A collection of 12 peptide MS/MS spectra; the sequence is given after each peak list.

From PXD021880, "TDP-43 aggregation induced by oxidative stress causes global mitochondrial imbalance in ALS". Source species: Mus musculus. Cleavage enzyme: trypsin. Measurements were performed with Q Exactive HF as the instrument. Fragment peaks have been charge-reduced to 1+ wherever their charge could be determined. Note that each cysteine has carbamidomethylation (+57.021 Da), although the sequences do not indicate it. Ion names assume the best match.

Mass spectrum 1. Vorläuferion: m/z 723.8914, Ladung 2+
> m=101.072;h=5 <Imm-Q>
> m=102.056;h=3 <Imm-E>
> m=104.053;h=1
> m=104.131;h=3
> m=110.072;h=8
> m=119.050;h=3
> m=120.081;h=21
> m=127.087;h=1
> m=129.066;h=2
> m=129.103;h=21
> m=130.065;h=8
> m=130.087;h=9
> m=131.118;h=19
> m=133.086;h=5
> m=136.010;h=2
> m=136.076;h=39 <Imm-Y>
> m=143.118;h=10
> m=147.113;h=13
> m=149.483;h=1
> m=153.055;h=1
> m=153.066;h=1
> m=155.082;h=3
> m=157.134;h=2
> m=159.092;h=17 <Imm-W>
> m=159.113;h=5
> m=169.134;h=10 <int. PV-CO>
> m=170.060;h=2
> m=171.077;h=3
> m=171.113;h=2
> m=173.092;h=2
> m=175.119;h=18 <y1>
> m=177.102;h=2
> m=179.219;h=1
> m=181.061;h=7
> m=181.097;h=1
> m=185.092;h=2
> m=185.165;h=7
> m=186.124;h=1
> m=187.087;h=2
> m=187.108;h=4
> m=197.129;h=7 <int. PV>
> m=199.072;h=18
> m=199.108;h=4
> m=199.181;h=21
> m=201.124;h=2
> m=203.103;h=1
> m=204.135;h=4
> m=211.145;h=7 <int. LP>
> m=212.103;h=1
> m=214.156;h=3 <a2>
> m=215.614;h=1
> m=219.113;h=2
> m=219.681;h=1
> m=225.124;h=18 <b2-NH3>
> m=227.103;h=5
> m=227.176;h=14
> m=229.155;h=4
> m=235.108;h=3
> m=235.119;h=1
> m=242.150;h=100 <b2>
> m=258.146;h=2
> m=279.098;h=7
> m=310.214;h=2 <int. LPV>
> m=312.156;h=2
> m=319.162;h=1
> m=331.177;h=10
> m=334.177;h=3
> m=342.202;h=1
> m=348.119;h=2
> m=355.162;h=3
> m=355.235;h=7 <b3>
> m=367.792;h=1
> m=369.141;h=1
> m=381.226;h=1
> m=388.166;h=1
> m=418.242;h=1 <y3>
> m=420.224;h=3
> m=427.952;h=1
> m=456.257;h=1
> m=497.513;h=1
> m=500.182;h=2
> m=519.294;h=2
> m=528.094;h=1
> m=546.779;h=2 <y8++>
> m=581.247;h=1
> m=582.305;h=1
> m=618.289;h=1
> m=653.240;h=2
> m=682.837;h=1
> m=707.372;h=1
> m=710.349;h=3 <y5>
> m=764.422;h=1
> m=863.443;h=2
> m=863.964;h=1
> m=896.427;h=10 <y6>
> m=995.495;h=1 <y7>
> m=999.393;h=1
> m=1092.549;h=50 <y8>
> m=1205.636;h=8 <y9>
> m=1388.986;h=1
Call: LQLPVWEYKDR
Confidence: very strong, 99%
Mods: none | From protein: ATP-dependent RNA helicase DHX15 (Dhx15, O35286) | Precursor neutral mass: 1445.768 Da

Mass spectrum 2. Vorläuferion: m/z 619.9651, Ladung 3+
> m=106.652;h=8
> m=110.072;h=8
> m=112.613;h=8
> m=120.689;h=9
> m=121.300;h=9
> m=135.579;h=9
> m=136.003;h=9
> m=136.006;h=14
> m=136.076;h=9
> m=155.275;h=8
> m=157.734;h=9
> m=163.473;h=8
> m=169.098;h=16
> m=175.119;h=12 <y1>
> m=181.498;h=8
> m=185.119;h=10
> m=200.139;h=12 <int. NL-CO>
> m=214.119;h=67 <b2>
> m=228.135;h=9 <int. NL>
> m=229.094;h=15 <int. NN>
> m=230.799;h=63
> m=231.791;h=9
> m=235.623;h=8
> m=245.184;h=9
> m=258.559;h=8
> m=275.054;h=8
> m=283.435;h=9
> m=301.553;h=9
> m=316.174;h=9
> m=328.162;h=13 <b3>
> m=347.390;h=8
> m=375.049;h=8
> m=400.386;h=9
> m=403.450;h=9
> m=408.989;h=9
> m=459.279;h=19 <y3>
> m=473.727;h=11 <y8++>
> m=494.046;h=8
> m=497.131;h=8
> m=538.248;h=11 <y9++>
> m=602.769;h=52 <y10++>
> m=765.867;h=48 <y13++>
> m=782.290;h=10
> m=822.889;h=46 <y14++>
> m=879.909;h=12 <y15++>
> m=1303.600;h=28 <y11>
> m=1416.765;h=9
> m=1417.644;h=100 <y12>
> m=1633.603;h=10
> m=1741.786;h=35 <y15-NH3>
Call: VNNLNVEENNSGDQRR
Confidence: very strong, 99%
Mods: none | From protein: Melanoma-associated antigen D1 (Maged1, Q9QYH6) | Precursor neutral mass: 1856.873 Da

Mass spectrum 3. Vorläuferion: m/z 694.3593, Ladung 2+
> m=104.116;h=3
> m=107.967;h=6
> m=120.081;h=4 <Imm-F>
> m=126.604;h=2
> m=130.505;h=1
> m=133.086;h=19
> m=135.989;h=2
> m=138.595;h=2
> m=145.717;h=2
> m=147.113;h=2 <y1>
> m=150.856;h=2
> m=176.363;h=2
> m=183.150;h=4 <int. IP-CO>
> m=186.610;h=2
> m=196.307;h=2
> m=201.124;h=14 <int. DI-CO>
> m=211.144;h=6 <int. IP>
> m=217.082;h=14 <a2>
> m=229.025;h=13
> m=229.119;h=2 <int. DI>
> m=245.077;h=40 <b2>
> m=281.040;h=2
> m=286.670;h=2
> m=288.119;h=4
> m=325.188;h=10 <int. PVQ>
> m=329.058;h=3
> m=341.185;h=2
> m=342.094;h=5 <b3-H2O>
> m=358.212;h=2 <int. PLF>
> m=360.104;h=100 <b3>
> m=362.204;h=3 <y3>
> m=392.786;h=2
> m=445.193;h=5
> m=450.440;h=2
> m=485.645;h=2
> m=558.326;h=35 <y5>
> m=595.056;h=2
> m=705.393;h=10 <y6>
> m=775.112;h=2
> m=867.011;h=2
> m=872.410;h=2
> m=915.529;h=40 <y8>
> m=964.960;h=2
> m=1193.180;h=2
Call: DEDIPLFPVQSK
Confidence: very strong, 99%
Mods: none | From protein: ATP-dependent RNA helicase DDX24 (Ddx24, Q9ESV0) | Precursor neutral mass: 1386.704 Da

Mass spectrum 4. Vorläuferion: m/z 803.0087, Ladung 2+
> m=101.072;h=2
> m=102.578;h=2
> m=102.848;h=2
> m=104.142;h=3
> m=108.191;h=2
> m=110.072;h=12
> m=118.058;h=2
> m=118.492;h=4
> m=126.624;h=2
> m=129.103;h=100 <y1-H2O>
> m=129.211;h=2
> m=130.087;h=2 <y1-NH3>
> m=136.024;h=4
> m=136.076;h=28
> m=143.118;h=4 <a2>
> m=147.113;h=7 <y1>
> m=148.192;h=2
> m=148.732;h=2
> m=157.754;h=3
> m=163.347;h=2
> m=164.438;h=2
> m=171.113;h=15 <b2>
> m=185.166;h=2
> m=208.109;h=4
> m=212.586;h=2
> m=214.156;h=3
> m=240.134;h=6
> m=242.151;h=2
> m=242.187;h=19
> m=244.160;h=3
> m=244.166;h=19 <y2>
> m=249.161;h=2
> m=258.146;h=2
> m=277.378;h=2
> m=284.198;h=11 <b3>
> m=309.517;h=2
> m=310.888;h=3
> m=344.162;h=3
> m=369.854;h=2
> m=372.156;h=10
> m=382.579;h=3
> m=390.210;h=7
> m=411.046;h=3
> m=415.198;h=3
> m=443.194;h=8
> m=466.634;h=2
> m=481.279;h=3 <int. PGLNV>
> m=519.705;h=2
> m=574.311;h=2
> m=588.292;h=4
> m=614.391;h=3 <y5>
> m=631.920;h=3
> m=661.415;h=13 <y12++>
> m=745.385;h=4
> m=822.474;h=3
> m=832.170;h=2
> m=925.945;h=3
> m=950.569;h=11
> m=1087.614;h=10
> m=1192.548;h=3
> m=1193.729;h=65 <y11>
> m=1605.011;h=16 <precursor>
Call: GLLKPGLNVVLEKPK
Confidence: strong, 90%
Mods: none | From protein: Probable rRNA-processing protein EBP2 (Ebna1bp2, Q9D903) | Precursor neutral mass: 1604.003 Da

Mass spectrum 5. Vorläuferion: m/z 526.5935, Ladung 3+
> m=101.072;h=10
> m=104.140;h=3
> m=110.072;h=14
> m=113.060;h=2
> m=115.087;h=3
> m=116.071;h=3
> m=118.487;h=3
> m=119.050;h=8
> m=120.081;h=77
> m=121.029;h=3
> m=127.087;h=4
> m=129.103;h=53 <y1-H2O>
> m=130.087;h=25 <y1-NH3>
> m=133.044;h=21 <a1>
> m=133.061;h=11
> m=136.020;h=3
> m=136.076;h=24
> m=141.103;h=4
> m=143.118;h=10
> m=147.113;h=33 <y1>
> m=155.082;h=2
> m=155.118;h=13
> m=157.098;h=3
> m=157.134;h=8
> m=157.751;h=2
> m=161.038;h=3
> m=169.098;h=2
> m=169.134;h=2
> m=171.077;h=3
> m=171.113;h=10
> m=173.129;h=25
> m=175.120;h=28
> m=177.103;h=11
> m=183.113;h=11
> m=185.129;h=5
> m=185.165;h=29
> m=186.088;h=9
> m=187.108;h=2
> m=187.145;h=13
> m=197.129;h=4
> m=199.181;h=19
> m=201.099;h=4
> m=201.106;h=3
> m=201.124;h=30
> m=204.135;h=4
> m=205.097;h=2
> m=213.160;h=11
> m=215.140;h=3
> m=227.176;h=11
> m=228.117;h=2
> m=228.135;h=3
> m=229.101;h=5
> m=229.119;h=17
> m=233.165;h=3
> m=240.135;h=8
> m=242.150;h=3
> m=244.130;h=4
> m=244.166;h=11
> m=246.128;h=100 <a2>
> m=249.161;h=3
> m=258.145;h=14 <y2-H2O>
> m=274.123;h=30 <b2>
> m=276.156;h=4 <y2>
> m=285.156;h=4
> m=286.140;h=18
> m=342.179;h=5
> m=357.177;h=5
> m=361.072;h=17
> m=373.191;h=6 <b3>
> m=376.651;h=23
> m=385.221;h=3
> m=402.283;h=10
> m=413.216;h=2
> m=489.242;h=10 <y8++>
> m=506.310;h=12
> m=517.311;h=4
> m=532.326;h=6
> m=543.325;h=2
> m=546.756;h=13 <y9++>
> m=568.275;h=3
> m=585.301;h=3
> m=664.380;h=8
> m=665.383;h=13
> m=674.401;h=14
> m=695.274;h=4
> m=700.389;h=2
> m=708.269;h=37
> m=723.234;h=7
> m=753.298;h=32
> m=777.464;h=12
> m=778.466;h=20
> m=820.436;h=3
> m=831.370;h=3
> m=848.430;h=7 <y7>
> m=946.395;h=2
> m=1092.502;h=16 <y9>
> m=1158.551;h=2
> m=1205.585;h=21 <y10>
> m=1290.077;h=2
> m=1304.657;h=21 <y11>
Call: CLVIDEADRMVEK
Confidence: very strong, 99%
Mods: only the fixed ones | From protein: ATP-dependent RNA helicase DDX24 (Ddx24, Q9ESV0) | Precursor neutral mass: 1576.759 Da

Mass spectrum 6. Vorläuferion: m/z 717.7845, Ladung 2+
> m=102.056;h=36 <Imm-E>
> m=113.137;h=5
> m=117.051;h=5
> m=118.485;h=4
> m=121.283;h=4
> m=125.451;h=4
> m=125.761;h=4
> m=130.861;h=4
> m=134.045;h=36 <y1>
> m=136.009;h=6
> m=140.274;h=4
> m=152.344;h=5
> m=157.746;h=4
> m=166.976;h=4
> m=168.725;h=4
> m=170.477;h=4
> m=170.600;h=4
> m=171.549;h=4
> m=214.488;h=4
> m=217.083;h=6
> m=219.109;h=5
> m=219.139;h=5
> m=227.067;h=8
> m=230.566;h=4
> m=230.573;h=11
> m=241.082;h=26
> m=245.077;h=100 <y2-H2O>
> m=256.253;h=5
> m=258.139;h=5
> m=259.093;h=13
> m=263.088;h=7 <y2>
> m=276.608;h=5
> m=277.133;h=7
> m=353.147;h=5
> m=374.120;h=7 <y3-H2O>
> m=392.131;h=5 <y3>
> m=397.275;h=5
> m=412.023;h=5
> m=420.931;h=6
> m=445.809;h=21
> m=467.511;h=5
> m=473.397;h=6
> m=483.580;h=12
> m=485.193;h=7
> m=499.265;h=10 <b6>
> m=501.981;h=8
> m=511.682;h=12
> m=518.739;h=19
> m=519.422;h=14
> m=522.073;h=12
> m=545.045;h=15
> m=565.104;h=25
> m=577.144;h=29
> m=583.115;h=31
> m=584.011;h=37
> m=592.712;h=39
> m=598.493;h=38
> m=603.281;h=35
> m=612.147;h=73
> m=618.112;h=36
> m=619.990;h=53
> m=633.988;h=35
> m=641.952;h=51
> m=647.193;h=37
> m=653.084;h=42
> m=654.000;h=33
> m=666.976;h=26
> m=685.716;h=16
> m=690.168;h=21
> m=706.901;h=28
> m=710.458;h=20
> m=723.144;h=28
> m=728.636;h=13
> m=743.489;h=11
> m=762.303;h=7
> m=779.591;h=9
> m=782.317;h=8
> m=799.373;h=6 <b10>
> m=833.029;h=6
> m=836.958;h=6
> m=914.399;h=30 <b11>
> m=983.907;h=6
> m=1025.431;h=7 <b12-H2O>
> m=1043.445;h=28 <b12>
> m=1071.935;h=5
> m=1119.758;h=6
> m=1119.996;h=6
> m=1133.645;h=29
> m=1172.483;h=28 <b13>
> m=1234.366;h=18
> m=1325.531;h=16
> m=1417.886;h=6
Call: KGQGGAGAGDDEEED
Confidence: strong, 90%
Mods: none | From protein: Small ribosomal subunit protein uS4 (Rps9, Q6ZWN5) | Precursor neutral mass: 1433.554 Da

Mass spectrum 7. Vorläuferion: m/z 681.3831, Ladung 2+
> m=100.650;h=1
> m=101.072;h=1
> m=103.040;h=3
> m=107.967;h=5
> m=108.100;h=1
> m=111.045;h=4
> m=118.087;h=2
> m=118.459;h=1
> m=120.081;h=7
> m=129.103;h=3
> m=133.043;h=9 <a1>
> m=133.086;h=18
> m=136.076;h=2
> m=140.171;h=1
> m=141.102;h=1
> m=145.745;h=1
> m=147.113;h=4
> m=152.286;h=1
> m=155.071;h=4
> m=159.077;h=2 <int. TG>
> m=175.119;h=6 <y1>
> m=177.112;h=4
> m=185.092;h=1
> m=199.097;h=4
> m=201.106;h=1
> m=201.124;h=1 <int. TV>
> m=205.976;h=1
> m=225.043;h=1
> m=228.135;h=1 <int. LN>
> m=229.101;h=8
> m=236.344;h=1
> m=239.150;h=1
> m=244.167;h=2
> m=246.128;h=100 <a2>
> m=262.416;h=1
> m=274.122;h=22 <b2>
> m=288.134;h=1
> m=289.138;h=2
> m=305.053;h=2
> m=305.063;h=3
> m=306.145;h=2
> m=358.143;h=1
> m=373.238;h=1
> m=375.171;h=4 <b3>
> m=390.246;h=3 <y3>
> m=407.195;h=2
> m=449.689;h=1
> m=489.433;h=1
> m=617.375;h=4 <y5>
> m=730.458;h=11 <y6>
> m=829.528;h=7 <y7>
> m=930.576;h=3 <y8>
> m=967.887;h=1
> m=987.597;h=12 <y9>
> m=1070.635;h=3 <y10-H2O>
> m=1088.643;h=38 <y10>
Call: CITGTVLNISKR
Confidence: very strong, 99%
Mods: only the fixed ones | From protein: Ribosomal L1 domain-containing protein 1 (Rsl1d1, Q8BVY0) | Precursor neutral mass: 1360.752 Da

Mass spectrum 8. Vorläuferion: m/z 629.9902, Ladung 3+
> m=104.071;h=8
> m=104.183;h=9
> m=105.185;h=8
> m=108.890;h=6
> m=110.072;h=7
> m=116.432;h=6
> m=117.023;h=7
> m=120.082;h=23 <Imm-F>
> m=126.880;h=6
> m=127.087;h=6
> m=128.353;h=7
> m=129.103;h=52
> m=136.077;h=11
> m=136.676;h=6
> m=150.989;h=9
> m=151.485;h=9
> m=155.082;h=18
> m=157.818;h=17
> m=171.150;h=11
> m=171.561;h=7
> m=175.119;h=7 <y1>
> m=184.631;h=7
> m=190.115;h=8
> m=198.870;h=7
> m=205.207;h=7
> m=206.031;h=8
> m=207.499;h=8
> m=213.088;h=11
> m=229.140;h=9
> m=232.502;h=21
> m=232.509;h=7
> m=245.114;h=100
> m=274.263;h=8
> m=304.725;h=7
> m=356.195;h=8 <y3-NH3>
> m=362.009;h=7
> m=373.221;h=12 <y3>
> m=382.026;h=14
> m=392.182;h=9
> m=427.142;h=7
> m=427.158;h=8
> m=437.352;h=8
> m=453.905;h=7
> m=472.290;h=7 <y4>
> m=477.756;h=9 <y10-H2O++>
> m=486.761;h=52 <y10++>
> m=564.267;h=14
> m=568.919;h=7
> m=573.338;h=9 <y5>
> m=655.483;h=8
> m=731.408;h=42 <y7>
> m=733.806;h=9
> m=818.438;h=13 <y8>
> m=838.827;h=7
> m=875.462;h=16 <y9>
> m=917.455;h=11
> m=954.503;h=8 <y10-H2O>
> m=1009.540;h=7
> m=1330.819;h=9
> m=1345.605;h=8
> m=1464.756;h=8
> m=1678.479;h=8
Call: LKSGGGFGPDPGSGTTVPTR
Confidence: strong, 90%
Mods: none | From protein: Sentrin-specific protease 3 (Senp3, Q9EP97) | Precursor neutral mass: 1886.949 Da

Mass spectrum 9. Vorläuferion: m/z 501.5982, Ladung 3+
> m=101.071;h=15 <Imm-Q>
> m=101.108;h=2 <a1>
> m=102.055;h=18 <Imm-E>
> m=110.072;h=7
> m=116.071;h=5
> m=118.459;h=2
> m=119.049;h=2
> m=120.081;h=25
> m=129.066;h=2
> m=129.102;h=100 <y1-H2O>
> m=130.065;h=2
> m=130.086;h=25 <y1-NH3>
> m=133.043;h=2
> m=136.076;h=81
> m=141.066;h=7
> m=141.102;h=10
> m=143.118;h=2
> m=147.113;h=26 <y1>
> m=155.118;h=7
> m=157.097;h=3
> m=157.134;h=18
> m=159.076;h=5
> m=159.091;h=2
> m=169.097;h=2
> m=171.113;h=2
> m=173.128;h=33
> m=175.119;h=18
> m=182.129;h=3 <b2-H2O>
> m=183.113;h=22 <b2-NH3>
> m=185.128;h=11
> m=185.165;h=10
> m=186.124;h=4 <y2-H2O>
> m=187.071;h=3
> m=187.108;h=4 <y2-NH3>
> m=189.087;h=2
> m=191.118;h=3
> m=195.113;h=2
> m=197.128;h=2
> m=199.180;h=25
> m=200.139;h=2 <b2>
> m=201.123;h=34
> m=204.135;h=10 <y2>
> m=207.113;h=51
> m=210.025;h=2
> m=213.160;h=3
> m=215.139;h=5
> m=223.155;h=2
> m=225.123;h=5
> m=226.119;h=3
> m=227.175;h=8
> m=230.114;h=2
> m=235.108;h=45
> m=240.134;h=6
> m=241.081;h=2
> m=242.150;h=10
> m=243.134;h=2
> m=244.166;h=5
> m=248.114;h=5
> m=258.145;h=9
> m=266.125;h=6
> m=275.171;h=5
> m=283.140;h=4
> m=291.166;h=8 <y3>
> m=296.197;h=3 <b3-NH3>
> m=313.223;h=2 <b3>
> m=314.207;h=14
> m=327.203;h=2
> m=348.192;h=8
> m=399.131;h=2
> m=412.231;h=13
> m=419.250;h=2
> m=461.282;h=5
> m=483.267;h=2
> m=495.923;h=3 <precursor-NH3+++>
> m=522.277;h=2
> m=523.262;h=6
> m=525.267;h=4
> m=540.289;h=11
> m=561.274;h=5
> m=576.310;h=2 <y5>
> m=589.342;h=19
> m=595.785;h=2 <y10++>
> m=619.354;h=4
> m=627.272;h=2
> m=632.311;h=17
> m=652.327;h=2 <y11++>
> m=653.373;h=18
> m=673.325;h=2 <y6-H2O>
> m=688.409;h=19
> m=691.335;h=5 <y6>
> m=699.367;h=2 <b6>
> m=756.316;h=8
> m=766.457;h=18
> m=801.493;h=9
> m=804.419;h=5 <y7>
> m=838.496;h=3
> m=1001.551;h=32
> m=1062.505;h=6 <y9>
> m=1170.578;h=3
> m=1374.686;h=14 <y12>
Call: KALQEEIDRESGK
Confidence: strong, 90%
Mods: none | From protein: Lysine-rich nucleolar protein 1 (Knop1, Q9Z2Q2) | Precursor neutral mass: 1501.773 Da

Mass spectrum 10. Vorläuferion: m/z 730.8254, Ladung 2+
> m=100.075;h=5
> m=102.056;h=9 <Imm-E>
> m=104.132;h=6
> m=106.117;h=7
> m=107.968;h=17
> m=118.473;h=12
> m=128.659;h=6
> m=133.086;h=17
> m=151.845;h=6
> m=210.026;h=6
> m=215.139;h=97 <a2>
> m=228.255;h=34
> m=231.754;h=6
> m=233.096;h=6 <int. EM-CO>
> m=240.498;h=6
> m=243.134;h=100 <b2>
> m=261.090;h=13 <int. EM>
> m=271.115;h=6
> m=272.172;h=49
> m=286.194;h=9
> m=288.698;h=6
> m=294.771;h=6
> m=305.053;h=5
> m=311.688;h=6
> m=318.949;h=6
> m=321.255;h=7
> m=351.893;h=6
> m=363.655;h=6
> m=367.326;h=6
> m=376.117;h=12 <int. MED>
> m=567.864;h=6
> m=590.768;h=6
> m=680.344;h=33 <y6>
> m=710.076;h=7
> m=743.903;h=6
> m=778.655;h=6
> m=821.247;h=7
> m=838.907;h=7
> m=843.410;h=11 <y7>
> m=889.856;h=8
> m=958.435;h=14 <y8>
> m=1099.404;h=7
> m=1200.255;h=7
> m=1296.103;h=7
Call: LEMEDYPSFMAK
Confidence: strong, 90%
Mods: none | From protein: Protein AATF (Aatf, Q9JKX4) | Precursor neutral mass: 1459.636 Da

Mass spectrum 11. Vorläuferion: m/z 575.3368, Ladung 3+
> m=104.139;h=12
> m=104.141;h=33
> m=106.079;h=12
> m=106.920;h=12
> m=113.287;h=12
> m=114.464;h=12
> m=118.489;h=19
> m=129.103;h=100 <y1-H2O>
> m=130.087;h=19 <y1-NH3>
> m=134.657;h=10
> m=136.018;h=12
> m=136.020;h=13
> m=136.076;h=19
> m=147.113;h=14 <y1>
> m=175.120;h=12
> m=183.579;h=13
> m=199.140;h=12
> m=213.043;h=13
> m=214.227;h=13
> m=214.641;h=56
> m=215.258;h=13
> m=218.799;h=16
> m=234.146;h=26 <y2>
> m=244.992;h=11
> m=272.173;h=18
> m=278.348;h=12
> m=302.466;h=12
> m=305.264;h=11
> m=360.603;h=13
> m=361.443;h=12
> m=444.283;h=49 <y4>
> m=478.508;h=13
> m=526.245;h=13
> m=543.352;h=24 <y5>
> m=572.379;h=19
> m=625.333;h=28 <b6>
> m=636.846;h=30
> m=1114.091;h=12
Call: KENGPVVETVKVPLSK
Confidence: strong, 90%
Mods: none | From protein: Polyribonucleotide nucleotidyltransferase 1, mitochondrial (Pnpt1, Q8K1R3) | Precursor neutral mass: 1722.989 Da

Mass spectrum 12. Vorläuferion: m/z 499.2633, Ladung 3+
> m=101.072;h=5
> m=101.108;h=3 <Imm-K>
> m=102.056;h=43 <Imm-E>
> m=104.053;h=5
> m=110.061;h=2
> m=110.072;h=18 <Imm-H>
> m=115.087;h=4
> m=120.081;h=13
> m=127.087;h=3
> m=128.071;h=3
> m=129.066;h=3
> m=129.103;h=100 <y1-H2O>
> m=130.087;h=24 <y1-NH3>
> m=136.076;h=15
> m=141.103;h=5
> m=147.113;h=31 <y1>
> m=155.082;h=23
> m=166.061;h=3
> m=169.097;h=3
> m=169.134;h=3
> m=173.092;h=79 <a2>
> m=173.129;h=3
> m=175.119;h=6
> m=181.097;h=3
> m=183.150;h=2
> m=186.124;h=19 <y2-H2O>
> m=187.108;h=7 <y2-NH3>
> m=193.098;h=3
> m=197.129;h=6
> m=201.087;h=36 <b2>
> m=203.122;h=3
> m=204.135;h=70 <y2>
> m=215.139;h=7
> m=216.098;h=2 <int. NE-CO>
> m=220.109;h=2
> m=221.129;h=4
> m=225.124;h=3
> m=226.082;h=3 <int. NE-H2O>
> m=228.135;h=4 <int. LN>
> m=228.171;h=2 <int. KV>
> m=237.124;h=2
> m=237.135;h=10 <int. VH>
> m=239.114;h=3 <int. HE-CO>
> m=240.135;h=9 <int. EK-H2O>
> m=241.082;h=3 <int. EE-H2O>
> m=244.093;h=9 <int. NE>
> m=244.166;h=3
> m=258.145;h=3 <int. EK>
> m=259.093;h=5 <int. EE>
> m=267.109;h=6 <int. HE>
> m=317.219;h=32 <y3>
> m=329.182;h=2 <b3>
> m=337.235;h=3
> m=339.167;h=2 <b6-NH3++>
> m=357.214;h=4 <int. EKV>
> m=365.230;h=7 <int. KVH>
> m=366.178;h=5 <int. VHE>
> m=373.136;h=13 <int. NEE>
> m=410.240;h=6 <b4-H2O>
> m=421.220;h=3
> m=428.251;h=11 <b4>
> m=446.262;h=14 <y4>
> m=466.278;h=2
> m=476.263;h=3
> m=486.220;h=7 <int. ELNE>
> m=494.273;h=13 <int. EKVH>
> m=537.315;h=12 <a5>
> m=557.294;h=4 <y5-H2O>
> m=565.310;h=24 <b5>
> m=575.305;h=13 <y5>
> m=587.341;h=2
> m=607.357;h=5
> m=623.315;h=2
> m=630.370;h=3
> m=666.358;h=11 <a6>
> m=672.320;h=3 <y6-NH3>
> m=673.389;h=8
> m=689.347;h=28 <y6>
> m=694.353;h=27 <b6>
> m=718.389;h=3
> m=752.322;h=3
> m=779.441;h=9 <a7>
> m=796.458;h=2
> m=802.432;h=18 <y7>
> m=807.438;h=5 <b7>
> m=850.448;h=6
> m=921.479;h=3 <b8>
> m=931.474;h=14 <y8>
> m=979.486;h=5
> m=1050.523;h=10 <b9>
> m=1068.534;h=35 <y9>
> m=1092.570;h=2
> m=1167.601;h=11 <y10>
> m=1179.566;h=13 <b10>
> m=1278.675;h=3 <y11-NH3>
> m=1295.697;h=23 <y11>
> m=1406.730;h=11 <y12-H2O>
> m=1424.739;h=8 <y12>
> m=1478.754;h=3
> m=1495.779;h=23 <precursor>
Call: AEKVHELNEEIGK
Confidence: very strong, 99%
Mods: none | From protein: Putative RNA-binding protein Luc7-like 1 (Luc7l, Q9CYI4) | Precursor neutral mass: 1494.768 Da